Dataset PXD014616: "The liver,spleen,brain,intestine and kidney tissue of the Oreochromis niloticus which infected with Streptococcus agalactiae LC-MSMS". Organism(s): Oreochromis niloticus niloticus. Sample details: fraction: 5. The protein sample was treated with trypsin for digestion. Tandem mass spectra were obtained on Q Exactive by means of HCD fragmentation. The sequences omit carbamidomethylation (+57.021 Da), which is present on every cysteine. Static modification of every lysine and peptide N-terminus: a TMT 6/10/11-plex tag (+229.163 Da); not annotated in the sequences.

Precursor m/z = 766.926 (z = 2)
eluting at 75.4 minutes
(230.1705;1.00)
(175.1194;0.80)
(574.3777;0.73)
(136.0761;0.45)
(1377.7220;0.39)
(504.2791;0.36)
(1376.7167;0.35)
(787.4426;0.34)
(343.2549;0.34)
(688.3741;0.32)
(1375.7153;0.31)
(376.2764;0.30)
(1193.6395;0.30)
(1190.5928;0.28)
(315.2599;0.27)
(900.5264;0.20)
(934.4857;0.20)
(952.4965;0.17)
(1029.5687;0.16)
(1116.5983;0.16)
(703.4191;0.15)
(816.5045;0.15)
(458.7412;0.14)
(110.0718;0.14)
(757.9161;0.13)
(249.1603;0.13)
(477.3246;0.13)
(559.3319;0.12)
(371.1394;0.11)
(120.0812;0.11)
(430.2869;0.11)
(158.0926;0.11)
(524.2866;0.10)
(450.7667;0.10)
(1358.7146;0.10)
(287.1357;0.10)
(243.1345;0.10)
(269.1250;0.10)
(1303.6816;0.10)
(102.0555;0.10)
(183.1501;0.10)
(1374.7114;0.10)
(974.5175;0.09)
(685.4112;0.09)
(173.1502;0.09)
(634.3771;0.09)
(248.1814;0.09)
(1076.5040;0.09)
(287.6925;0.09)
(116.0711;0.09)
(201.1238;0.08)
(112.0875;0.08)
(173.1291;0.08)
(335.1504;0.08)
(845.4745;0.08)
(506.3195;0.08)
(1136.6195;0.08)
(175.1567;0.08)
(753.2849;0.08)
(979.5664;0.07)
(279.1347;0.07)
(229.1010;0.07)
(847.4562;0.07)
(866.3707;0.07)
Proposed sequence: LSEEVLESLER
ID confidence: 99%
Theoretical neutral mass: 1531.8296 Da
Matched intensity: 44%
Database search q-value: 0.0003
Protein's organism: Oreochromis niloticus
Measured neutral mass: 1531.837 Da
Order not shown by the fragments: L9-E10
Marked peaks:
(230.1705;1.00) <whole tag>
(175.1194;0.80) <y1>
(574.3777;0.73) <n/a>
(136.0761;0.45) <n/a>
(1377.7220;0.39) <n/a>
(504.2791;0.36) <y4>
(1376.7167;0.35) <n/a>
(787.4426;0.34) <b5>
(343.2549;0.34) <b1>
(688.3741;0.32) <b4>
(1375.7153;0.31) <n/a>
(376.2764;0.30) <n/a>
(1193.6395;0.30) <n/a>
(1190.5928;0.28) <y10>
(315.2599;0.27) <a1>
(900.5264;0.20) <b6>
(934.4857;0.20) <n/a>
(952.4965;0.17) <n/a>
(1029.5687;0.16) <b7>
(1116.5983;0.16) <b8>
(703.4191;0.15) <n/a>
(816.5045;0.15) <n/a>
(458.7412;0.14) <n/a>
(110.0718;0.14) <n/a>
(757.9161;0.13) <parent-H2O^2>
(249.1603;0.13) <n/a>
(477.3246;0.13) <n/a>
(559.3319;0.12) <b3>
(371.1394;0.11) <n/a>
(120.0812;0.11) <n/a>
(430.2869;0.11) <b2>
(158.0926;0.11) <y1-NH3>
(524.2866;0.10) <n/a>
(450.7667;0.10) <n/a>
(1358.7146;0.10) <n/a>
(287.1357;0.10) <y2-NH3>
(243.1345;0.10) <n/a>
(269.1250;0.10) <n/a>
(1303.6816;0.10) <n/a>
(102.0555;0.10) <imm E>
(183.1501;0.10) <n/a>
(1374.7114;0.10) <n/a>
(974.5175;0.09) <y8>
(685.4112;0.09) <n/a>
(173.1502;0.09) <n/a>
(634.3771;0.09) <n/a>
(248.1814;0.09) <n/a>
(1076.5040;0.09) <n/a>
(287.6925;0.09) <n/a>
(116.0711;0.09) <n/a>
(201.1238;0.08) <n/a>
(112.0875;0.08) <imm R-NH3>
(173.1291;0.08) <n/a>
(335.1504;0.08) <n/a>
(845.4745;0.08) <y7>
(506.3195;0.08) <n/a>
(1136.6195;0.08) <n/a>
(175.1567;0.08) <n/a>
(753.2849;0.08) <n/a>
(979.5664;0.07) <n/a>
(279.1347;0.07) <n/a>
(229.1010;0.07) <n/a>
(847.4562;0.07) <n/a>
(866.3707;0.07) <n/a>